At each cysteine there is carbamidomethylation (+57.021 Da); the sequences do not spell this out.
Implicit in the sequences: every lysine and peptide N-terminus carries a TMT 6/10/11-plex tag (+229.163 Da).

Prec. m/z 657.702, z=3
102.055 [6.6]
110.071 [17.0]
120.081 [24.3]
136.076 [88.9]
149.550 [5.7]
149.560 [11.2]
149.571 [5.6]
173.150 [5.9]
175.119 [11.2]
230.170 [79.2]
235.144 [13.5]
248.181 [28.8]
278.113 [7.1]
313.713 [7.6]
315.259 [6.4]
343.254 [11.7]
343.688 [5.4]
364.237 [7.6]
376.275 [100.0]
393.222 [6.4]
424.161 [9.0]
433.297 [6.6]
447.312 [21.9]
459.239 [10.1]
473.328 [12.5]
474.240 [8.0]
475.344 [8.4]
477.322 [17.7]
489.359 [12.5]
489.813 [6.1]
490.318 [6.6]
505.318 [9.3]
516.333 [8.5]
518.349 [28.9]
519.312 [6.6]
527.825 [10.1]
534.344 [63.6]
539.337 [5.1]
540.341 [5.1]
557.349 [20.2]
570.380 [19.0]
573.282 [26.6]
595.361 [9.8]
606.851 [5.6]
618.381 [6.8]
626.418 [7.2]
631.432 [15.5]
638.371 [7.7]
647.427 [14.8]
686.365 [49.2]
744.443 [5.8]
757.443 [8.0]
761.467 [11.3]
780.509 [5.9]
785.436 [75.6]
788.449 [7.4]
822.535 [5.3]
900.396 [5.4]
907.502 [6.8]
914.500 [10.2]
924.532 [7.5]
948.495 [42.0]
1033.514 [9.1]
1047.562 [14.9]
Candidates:
#1 NDNLVYVYNLGTK (99%)
Calculated mass: 1970.0879 Da
Explained intensity: 58%
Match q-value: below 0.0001
Neutral mass: 1970.084 Da
Stretches of unproven order: N1-D2
Peak identities:
- immonium Y, 136.076
- tag ion, 230.170
- internal YN, 278.113
- y1, 376.275
- b2, 459.239
- y2, 477.322
- y3-H2O, 516.333
- y3, 534.344
- b3, 573.282
- y4, 647.427
- b4, 686.365
- y5-NH3, 744.443
- a5, 757.443
- y5, 761.467
- b5, 785.436
- y6-NH3, 907.502
- y6, 924.532
- b6, 948.495
- b7, 1047.562
Likely interfering peptide: LVDVEEM[Oxidation]NYLAAK/3 at m/z 657.03, with y2 447.312, y3 518.349, b3 557.349, y4 631.432, b6 914.500

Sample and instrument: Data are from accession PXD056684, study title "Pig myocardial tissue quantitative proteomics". Species of origin: Sus scrofa domesticus. Conditions of this sample: strain: Large White; material: myocardial tissue. Proteins were cut into peptides with trypsin. Precursors were fragmented using HCD; instrument: Orbitrap Fusion.